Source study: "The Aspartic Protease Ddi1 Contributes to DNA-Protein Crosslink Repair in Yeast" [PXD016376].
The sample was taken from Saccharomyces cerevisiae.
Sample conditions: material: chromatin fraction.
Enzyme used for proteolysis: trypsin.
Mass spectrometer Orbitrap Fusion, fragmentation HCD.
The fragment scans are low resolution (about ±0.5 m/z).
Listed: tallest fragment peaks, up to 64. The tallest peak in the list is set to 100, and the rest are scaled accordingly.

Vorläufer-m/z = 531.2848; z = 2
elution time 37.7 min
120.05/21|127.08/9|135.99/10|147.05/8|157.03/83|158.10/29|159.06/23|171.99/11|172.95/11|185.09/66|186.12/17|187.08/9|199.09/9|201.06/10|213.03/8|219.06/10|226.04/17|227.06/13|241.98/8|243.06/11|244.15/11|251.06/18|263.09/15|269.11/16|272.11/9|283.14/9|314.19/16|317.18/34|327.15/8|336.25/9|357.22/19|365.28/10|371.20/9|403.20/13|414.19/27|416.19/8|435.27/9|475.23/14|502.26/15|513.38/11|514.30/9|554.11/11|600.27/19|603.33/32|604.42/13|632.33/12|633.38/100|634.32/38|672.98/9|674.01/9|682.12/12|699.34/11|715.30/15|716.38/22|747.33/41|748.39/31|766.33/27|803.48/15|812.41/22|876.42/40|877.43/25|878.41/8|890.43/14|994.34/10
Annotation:
185.09,y1
403.20,y3
502.26,y4
603.33,y5
716.38,y6
803.48,y7
890.43,y8
171.99,b2
314.19,y2-H2O
699.34,y6-NH3
241.98,b3-NH3
120.05,imm F
604.42,y5+i
Putative IDs:
1. GNSSLTVAFR[+10.0083] 99%
Formula: C39[13C]6H74N10[15N]4O15 | Calculated mass: 1060.5541 Da | Mass error: +0.9 ppm | Backbone bonds with an ion: 7 of 9 | Source protein: Vacuolar import and degradation protein 27 (VID27, P40157) | Residues: 419-428